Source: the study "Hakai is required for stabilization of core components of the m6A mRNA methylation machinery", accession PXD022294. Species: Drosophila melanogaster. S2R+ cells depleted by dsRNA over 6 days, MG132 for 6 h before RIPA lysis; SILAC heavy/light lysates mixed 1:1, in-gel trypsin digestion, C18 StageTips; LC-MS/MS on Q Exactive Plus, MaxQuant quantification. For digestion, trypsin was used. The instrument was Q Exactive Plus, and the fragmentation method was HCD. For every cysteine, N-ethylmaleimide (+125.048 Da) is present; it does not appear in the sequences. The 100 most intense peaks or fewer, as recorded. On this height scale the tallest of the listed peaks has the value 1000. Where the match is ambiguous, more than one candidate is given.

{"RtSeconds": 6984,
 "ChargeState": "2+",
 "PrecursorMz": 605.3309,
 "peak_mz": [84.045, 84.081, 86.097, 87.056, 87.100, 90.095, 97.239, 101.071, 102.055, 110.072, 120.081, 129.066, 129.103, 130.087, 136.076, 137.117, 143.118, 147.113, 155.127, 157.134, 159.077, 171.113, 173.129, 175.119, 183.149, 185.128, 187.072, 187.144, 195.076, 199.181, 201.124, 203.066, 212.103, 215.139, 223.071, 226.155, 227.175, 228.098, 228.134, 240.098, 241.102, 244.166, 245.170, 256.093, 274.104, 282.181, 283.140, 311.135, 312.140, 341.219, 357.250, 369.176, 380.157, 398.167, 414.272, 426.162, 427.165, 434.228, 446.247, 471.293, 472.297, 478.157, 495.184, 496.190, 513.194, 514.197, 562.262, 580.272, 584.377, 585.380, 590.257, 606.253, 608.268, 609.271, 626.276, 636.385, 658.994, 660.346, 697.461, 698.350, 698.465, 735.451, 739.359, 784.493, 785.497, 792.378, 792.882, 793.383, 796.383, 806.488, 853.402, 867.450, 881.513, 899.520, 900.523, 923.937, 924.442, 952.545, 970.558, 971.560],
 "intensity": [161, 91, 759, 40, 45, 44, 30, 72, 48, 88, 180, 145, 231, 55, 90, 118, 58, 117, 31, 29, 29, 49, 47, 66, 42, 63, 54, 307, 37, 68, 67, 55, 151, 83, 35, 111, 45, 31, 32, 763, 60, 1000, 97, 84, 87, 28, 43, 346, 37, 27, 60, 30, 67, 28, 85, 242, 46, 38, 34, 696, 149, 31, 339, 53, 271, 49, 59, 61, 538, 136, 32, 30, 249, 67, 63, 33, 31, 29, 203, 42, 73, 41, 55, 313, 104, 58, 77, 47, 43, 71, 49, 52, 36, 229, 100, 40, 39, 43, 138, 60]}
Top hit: (pyro)-QQADSLLGGLPK
Posterior probability: 99%
Also possible: n/a
Share of listed intensity explained: 79%
Bond coverage: 10 of 11
Precursor neutral mass: 1208.647 Da
Order not fixed by the main ion series: Q1-Q2
Annotation:
- 147.113: y1
- 244.166: y2
- 357.250: y3
- 414.272: y4
- 471.293: y5
- 584.377: y6
- 697.461: y7
- 784.493: y8
- 899.520: y9
- 970.558: y10
- 240.098: b2
- 311.135: b3
- 426.162: b4
- 513.194: b5
- 626.276: b6
- 739.359: b7
- 796.383: b8
- 853.402: b9
- 129.103: y1-H2O
- 130.087: y1-NH3
- 226.155: y2-H2O
- 881.513: y9-H2O
- 952.545: y10-H2O
- 223.071: b2-NH3
- 495.184: b5-H2O
- 608.268: b6-H2O
- 84.045: a1
- 212.103: a2
- 283.140: a3
- 398.167: a4
- 143.118: int. LG-CO
- 159.077: int. AD-CO
- 171.113: int. LG
- 173.129: int. SL-CO
- 187.072: int. AD
- 199.181: int. LL-CO
- 201.124: int. SL
- 203.066: int. DS
- 227.175: int. LL
- 228.134: int. LGG
- 256.093: int. ADS-H2O
- 274.104: int. ADS
- 341.219: int. LLGG
- 84.081: imm(K-NH3)
- 86.097: imm(L/I)
- 101.071: imm(Q)
- 87.100: imm(L/I) M+1
- 241.102: b2 M+1
- 245.170: y2 M+1
- 312.140: b3 M+1
- 427.165: b4 M+1
- 472.297: y5 M+1
- 496.190: b5-H2O M+1
- 514.197: b5 M+1
- 585.380: y6 M+1
- 609.271: b6-H2O M+1
- 698.465: y7 M+1
- 785.497: y8 M+1
- 900.523: y9 M+1
- 971.560: y10 M+1